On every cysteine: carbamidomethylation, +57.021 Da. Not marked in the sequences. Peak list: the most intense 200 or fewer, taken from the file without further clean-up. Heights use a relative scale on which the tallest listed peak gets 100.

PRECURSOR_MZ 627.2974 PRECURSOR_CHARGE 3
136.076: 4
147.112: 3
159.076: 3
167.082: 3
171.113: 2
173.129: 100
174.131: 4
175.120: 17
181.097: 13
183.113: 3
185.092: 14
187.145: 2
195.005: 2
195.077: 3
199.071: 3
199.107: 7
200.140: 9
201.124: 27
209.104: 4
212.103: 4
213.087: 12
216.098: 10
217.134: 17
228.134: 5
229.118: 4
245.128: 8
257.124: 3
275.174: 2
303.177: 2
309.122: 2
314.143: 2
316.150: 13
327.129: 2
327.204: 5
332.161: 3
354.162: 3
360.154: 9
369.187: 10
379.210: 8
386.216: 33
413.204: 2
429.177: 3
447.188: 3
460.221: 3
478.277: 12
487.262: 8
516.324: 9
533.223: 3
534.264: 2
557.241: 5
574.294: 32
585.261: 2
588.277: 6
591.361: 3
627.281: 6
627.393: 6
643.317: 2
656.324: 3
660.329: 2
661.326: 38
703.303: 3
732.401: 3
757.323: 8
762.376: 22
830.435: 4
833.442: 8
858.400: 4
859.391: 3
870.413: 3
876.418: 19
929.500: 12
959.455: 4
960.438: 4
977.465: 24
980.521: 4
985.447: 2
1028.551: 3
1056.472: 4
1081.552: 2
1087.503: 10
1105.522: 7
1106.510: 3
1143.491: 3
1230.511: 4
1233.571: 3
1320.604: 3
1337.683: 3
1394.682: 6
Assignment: SIDPFSQQTNTSSTPNR (99%)
Chemical formula: C77H122N24O31; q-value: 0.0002; Residues whose order the peaks leave open: S1-I2, P15-N16
Fragment assignments:
171.113 → int. TP-CO
173.129 → a2
174.131 → a2 13C
175.120 → y1
181.097 → int. TP-H2O
183.113 → b2-H2O
185.092 → int. DP-CO
199.107 → int. TP
201.124 → b2
212.103 → int. PN
213.087 → int. DP
216.098 → int. SQ
217.134 → int. PF-CO
229.118 → int. ID
245.128 → int. PF
257.124 → int. QQ
316.150 → b3
332.161 → int. PFS
360.154 → int. DPF
369.187 → y3-NH3
386.216 → y3
413.204 → b4
447.188 → int. DPFS
460.221 → int. PFSQ
487.262 → y4
574.294 → y5
588.277 → int. PFSQQ
643.317 → y6-H2O
661.326 → y6
762.376 → y7
858.400 → y8-H2O
859.391 → y8-NH3
876.418 → y8
959.455 → y9-H2O
960.438 → y9-NH3
977.465 → y9
1087.503 → y10-H2O
1105.522 → y10
1233.571 → y11
1320.604 → y12

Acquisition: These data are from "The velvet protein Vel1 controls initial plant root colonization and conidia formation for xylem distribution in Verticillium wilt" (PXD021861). In terms of species, the sample is from Verticillium dahliae JR2. Experimental condition: strain: JR2; material: mycelium; medium: potato dextrose medium; time: 72 h growth; extract: GFP-Trap affinity pull-down. Digestion: trypsin. Measurements were performed with Q Exactive HF as the instrument. Note that fragments of known charge are reported as if singly charged.